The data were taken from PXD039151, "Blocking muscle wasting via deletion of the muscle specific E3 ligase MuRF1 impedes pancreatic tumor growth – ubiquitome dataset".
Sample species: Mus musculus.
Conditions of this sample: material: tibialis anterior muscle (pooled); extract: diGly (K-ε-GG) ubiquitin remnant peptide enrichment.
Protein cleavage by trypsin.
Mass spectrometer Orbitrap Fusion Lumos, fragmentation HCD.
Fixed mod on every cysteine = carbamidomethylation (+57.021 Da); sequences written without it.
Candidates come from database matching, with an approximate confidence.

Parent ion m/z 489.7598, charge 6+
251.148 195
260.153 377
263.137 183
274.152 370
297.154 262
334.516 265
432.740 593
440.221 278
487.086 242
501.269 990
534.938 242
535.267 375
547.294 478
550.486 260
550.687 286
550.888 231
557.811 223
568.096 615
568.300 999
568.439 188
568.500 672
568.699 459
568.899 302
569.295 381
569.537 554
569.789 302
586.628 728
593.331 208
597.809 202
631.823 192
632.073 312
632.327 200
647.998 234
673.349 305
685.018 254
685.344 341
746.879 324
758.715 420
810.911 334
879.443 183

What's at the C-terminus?
Arginine (R).

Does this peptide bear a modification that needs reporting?
Modifications to report: none.

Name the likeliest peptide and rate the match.
PAQLHIGFQALHQFCALHNQPPRPR (secure, 99%)

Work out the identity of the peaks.
501.269 y8²⁺, 586.628 y14³⁺, 432.740 b8²⁺, 547.294 b5, 758.715 y19³⁺, 274.152 b5²⁺, 810.911 y13²⁺, 746.879 y12²⁺, 673.349 y11²⁺, 334.516 y8³⁺, 297.154 b3, 647.998 y16³⁺, 557.811 y9²⁺, 593.331 y10²⁺, 251.148 internal-LH, 879.443 y14²⁺

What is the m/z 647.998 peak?
Peak m/z 647.998 -> y16³⁺: the last 16 residues (ALHQFCALHNQPPRPR), charge 3+.

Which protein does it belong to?
Ubiquitin-like modifier-activating enzyme 1 (Uba1, Q02053), residues 326 to 350.

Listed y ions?
y8, y9, y10, y11, y12, y13, y14, y16 and y19.

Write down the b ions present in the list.
b3, b5 and b8.